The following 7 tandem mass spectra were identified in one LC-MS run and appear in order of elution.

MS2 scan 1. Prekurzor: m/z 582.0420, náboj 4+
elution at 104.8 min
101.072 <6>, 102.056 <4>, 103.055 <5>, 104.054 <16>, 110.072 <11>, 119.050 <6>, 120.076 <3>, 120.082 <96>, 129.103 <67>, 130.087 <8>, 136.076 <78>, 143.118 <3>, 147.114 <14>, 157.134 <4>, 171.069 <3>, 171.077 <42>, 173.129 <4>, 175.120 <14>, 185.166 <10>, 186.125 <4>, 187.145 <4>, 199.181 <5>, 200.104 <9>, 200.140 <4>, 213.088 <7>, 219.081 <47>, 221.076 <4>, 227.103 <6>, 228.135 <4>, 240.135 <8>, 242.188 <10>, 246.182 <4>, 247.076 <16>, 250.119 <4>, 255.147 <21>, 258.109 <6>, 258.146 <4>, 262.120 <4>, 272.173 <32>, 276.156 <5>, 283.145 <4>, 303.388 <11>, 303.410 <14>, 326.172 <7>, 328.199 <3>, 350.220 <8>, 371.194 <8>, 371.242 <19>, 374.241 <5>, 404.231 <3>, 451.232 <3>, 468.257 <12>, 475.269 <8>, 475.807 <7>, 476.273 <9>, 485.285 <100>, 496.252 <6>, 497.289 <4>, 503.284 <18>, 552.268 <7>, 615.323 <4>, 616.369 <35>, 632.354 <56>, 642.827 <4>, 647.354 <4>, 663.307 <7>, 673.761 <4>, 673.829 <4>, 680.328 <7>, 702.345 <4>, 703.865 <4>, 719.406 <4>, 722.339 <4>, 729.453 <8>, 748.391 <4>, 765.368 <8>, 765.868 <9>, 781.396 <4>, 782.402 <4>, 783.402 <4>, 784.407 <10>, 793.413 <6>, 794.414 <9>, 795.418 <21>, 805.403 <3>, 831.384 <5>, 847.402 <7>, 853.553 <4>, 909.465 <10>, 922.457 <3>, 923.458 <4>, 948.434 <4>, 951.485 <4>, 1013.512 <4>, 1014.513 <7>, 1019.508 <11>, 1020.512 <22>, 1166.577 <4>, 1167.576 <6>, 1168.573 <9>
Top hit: IKYC[Carbamidomethyl]HEKPDLMNYFNVPR with an M+1 precursor - near certain
Mods: carbamidomethylation on C4
Species: Drosophila melanogaster
What each peak is:
- immonium E, 102.056
- immonium M, 104.054
- immonium H, 110.072
- immonium F, 120.082
- immonium Y, 136.076
- y1, 175.120
- y3²⁺, 186.125
- int PD, 213.088
- int EK-H2O, 240.135
- b2, 242.188
- y2-NH3, 255.147
- int EK, 258.146
- int FN, 262.120
- y2, 272.173
- b4²⁺, 283.145
- int PDL, 326.172
- y3, 371.242
- y4-NH3, 468.257
- y4, 485.285
- y5-NH3, 615.323
- y5, 632.354
- b10²⁺, 642.827
- b5, 702.345
- b12²⁺, 765.368
- b12²⁺ 13C, 765.868
- y6, 795.418
- b6, 831.384
- y7, 909.465

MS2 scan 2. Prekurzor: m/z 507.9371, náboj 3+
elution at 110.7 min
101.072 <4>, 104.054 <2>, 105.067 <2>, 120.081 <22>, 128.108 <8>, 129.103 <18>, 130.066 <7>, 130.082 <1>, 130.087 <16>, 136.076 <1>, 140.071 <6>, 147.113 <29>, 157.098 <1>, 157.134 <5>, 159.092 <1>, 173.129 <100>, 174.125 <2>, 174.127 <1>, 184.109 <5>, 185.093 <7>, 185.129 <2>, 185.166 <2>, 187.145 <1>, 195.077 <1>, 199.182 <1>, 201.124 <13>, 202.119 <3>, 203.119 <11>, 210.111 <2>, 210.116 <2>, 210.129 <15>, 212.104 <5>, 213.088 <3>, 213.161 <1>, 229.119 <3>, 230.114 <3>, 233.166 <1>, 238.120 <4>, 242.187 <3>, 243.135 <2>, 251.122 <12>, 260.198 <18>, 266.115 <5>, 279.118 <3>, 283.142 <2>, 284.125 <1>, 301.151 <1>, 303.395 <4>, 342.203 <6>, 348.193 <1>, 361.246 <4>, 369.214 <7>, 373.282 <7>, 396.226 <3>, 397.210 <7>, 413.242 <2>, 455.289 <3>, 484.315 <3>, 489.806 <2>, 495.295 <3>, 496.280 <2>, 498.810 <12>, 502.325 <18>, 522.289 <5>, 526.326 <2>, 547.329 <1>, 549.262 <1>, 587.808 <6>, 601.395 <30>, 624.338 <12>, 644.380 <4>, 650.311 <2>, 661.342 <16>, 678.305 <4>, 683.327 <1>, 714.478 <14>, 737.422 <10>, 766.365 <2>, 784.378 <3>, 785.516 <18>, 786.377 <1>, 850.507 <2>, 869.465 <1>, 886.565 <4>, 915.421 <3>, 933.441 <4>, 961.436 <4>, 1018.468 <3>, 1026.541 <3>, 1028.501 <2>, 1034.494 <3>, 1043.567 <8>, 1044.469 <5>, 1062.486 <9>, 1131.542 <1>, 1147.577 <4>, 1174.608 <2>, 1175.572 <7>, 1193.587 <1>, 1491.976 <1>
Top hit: SIFMGGREPWTLK - near certain
Mods: none
Species: Drosophila melanogaster
Specificity: one end was not made by the enzyme
What each peak is:
- immonium M, 104.054
- immonium F, 120.081
- y1-H2O, 129.103
- y1-NH3, 130.087
- y1, 147.113
- immonium W, 159.092
- a2, 173.129
- b2, 201.124
- y2-H2O, 242.187
- y2, 260.198
- b3, 348.193
- y3, 361.246
- y9²⁺, 522.289
- y4, 547.329
- y10²⁺, 587.808
- y5, 644.380
- y11²⁺, 661.342
- y9-NH3, 1026.541
- y9, 1043.567
- y10, 1174.608

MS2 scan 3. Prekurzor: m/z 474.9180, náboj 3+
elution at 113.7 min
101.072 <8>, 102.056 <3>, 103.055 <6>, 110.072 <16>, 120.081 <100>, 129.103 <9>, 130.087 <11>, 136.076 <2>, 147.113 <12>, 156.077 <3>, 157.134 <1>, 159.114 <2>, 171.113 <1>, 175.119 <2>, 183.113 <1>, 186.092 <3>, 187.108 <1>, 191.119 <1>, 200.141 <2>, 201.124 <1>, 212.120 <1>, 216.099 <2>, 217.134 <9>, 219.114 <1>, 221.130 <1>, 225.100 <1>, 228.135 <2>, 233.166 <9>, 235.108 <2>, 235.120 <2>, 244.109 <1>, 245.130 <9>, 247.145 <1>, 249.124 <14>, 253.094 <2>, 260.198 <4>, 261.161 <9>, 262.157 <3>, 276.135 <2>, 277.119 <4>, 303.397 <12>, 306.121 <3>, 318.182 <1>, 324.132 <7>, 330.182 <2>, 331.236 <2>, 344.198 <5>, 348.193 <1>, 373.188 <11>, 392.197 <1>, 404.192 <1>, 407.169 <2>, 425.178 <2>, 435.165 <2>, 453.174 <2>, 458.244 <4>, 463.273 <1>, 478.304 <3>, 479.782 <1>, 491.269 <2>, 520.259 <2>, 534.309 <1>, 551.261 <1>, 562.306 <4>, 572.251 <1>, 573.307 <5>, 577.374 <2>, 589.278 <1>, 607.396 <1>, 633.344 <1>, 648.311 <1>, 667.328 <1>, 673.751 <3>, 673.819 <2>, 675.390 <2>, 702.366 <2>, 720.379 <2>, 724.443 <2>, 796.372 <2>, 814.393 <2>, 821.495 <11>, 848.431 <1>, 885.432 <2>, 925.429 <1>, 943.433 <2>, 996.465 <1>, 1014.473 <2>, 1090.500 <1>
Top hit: FEADHPFVFAIK with an M+2 precursor - near certain
Mods: none
Species: Drosophila melanogaster
What each peak is:
- immonium E, 102.056
- immonium H, 110.072
- immonium F, 120.081
- y1-H2O, 129.103
- y1-NH3, 130.087
- y1, 147.113
- int FA-CO, 191.119
- int PF-CO, 217.134
- int FA, 219.114
- int DH-CO, 225.100
- int HP, 235.120
- int PF, 245.130
- int FV, 247.145
- a2, 249.124
- int DH, 253.094
- y2, 260.198
- b2, 277.119
- int VFA, 318.182
- int ADH, 324.132
- y3, 331.236
- int PFV, 344.198
- int EADH, 453.174
- y4, 478.304
- y8²⁺, 479.782
- int PFVF, 491.269
- int PFVFA, 562.306
- y5, 577.374
- int PFVFAI, 675.390
- y6, 724.443
- y7, 821.495
- b8-H2O, 925.429
- b8, 943.433
- b9, 1090.500

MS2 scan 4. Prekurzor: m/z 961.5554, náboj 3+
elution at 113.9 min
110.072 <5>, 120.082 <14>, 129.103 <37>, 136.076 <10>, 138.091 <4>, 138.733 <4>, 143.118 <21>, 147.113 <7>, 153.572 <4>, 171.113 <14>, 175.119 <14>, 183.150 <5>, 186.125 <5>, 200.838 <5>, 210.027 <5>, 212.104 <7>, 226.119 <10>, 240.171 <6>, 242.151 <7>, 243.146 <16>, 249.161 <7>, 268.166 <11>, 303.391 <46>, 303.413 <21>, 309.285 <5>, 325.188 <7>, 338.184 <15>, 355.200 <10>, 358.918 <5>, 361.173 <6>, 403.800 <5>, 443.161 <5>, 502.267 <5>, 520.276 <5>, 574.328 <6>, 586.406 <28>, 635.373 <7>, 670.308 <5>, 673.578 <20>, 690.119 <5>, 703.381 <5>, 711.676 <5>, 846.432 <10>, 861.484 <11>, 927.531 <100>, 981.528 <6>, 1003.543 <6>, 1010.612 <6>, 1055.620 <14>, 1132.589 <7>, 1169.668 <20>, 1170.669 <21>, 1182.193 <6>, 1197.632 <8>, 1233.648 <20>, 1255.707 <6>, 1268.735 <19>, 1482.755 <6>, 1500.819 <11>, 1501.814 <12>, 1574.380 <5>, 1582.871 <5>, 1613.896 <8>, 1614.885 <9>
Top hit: GITTFIVDRETPGLIVNKPEDKLGIR with an M+1 precursor - very likely
Mods: none
What each peak is:
- immonium F, 120.082
- a2, 143.118
- b2, 171.113
- y1, 175.119
- int NK, 243.146
- int PGL, 268.166
- b4-H2O, 355.200
- b5-H2O, 502.267
- b5, 520.276
- y5, 586.406
- y8, 927.531
- y9, 1055.620
- b10, 1132.589
- y10, 1169.668
- y10 13C, 1170.669
- b11, 1233.648
- y11, 1268.735
- b14, 1500.819
- b14 13C, 1501.814
- b15, 1613.896

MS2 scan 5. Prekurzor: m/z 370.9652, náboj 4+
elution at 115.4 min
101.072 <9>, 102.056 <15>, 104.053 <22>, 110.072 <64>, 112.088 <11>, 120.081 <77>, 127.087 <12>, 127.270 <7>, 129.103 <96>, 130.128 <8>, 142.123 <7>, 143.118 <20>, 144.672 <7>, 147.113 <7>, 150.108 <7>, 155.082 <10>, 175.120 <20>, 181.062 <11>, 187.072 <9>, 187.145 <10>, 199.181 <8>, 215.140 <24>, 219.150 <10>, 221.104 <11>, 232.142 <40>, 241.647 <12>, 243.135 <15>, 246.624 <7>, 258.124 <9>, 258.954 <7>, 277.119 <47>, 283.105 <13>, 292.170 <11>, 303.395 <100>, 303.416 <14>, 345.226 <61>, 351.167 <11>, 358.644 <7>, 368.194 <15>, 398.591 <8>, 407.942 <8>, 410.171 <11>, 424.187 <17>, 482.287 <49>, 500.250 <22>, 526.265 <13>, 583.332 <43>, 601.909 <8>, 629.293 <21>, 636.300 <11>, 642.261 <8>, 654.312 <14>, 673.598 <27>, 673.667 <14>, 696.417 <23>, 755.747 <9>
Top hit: QDGLKELLTHLGR with an M+1 precursor - near certain
Mods: none
Species: Drosophila melanogaster
What each peak is:
- a1, 101.072
- immonium E, 102.056
- immonium H, 110.072
- immonium R-NH3, 112.088
- y1, 175.120
- y2, 232.142
- y4²⁺, 241.647
- b3-H2O, 283.105
- y5²⁺, 292.170
- y3, 345.226
- y4, 482.287
- y5, 583.332
- b6-NH3, 654.312
- y6, 696.417

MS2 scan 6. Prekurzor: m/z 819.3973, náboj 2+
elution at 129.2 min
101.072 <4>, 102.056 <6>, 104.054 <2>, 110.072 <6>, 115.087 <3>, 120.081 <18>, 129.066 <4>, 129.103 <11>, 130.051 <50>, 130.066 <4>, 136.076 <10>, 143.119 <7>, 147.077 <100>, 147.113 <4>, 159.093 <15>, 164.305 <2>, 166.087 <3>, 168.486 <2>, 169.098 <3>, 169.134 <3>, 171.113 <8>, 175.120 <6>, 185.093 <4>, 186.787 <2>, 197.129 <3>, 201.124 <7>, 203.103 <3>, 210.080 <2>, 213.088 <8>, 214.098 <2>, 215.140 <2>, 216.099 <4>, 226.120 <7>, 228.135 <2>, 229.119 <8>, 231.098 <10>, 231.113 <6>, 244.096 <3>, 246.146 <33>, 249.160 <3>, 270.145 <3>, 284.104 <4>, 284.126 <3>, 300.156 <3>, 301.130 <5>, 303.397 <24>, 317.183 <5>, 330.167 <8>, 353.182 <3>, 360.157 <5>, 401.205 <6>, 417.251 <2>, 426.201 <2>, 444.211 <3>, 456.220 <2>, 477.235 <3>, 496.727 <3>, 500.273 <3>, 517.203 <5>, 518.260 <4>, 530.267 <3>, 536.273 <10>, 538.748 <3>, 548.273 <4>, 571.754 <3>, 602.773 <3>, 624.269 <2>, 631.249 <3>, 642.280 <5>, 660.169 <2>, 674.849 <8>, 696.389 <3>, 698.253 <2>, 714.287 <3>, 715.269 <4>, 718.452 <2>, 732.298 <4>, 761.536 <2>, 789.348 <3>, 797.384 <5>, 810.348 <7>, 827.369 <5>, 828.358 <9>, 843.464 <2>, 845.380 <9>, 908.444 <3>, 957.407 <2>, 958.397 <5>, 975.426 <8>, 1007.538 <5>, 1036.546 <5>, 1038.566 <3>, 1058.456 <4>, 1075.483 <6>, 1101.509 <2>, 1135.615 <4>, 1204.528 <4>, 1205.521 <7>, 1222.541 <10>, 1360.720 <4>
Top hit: WNTDNTLFTEVAVQ - near certain
Mods: none
Species: Drosophila melanogaster
Specificity: one end was not made by the enzyme
What each peak is:
- immonium Q, 101.072
- immonium E, 102.056
- immonium F, 120.081
- y1-H2O, 129.066
- y1-NH3, 130.051
- int VA-CO, 143.119
- y1, 147.077
- immonium W, 159.093
- int VA, 171.113
- int TL-H2O, 197.129
- int TE-CO, 203.103
- int TE-H2O, 213.088
- int TL, 215.140
- int NT, 216.099
- y2-H2O, 228.135
- y2-NH3, 229.119
- int TE, 231.098
- y2, 246.146
- b2-NH3, 284.104
- y3-NH3, 300.156
- b2, 301.130
- y3, 317.183
- int TEV, 330.167
- int TEVA, 401.205
- int DNTL, 444.211
- int FTEV, 477.235
- b4, 517.203
- b5, 631.249
- b6-H2O, 714.287
- b6-NH3, 715.269
- b6, 732.298
- b7-H2O, 827.369
- b7-NH3, 828.358
- b7, 845.380
- b8-NH3, 975.426
- y9, 1007.538
- b9-H2O, 1075.483
- b10-H2O, 1204.528
- b10-NH3, 1205.521
- b10, 1222.541

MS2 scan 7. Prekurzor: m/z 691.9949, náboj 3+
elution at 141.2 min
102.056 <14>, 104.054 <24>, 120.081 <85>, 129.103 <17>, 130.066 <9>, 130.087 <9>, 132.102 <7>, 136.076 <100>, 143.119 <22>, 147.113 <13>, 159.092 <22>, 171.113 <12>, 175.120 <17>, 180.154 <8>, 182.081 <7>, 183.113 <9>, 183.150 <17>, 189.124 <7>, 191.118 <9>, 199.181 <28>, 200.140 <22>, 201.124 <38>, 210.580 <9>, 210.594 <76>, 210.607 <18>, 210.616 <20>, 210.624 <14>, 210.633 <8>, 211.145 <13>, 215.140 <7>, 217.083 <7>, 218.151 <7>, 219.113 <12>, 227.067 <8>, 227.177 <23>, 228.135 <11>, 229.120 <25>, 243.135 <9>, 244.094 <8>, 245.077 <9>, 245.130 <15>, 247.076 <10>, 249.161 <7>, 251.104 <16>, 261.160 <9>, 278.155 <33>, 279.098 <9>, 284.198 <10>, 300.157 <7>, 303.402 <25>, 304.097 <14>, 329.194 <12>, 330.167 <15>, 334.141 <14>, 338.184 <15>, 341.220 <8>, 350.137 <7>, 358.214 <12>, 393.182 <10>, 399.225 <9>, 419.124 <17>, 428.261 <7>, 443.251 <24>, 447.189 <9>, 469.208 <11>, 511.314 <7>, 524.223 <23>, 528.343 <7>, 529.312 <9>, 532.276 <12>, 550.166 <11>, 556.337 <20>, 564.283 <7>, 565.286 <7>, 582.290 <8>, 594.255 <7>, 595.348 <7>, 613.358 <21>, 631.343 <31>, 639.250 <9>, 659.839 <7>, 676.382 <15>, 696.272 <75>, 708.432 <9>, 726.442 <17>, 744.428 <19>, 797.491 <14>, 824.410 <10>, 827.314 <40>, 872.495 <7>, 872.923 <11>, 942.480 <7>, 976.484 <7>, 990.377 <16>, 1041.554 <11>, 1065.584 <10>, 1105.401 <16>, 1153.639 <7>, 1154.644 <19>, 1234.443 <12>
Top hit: ILTDILGIEDYMGDMDMK with an M+1 precursor - very likely
Mods: none
Species: Drosophila melanogaster
What each peak is:
- immonium E, 102.056
- immonium M, 104.054
- y1-H2O, 129.103
- y1-NH3, 130.087
- immonium Y, 136.076
- y1, 147.113
- a2, 199.181
- b2, 227.177
- y2, 278.155
- int ILG, 284.198
- int GIE, 300.157
- int MGD, 304.097
- int LTD, 330.167
- y3, 393.182
- int DILG, 399.225
- int GDMD, 419.124
- b4, 443.251
- y4, 524.223
- a5, 528.343
- b5, 556.337
- y5, 639.250
- y6, 696.272
- b7-H2O, 708.432
- b7, 726.442
- y7, 827.314
- y8, 990.377
- b10-H2O, 1065.584
- y9, 1105.401
- y10, 1234.443

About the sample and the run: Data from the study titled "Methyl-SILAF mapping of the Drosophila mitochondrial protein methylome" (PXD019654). The sample was obtained from Drosophila melanogaster. Cleavage enzyme: trypsin. Precursors were fragmented using HCD.